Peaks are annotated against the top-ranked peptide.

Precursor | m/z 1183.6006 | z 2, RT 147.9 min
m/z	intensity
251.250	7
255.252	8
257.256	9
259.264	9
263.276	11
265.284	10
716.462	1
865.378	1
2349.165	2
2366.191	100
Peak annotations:
- 865.378: y7+
- 716.462: b4+
- 2366.191: prec+
ID: [+304.2071]-GQLIAGMDQALVGMC[+57.0215]VNER
Certainty: low, 60%
Lower-ranked matches: none
Precursor neutral mass: 2365.187 Da

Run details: The sample comes from Cricetulus griseus. The study examines how S-sulfocysteine, a cysteine derivative used in feeds, is taken up and metabolized by antibody-producing CHO-K1 GS cells during a fed-batch process. Cells fed cysteine or S-sulfocysteine were sampled over culture days for metabolomics and TMT-based proteomics. These runs are high-pH fractions of one TMT-multiplexed day-10 proteome sample. Sample details: run type: fraction series; strain: CHO-K1 GS; material: cells; extract: tryptic peptides, high pH reversed-phase fraction; fraction: fraction 3. Protease used: trypsin. The instrument in this experiment was timsTOF Pro.